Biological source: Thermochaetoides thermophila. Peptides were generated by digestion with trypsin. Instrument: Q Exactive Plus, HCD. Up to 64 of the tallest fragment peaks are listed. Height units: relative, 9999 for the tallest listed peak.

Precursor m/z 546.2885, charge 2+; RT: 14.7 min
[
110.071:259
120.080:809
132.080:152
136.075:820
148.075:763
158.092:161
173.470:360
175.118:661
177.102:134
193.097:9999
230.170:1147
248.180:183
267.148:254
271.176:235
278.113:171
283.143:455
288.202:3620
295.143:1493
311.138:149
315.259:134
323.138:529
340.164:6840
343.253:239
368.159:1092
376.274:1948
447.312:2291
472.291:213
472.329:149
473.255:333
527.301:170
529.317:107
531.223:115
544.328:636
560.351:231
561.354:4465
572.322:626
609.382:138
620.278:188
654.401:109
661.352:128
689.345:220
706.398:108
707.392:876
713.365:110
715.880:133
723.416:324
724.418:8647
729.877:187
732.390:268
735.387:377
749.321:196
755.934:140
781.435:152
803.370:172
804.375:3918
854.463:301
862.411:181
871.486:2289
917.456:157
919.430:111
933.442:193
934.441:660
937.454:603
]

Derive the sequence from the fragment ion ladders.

Precursor m/z 546.2885 at 2+ works out to 1090.562 Da neutral mass.

For the y series, read from the C-terminus and start from water plus a proton (19.018):
y1 175.118: +156.100 = R
y2 288.202: +113.084 = L/I
y ion 620.278: +332.076 = a stretch of undetermined residues
y ion 749.321: +129.043 = E
Delta (MH+ - last y): 342.25 = L/I with the terminal +229.16

Here is the b series, read from the N-terminus and starting from a proton (1.007):
b1 343.253: +342.246 = L/I with the terminal +229.16
b2 472.291: +129.038 = E
b3 529.317: +57.026 = G
b4 689.345: +160.028 = C(+57.02)
b5 804.375: +115.030 = D
b6 917.456: +113.081 = L/I
Remainder from the last b ion to MH+ minus water: 156.10 = R

For the matched peptide, [TMT6plex]-LEGC[Carbamidomethyl]DLR, the calculated mass is 1090.564 Da. These steps cannot tell L from I.

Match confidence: very strong, 99%
Fragment assignments:
- y1-NH3, 158.092
- y1, 175.118
- intact tag, 230.170
- y2-NH3, 271.176
- y2, 288.202
- a1, 315.259
- b1, 343.253
- b2, 472.291
- b3, 529.317
- y5, 620.278
- a4, 661.352
- b4, 689.345
- y6, 749.321
- b5, 804.375
- b6, 917.456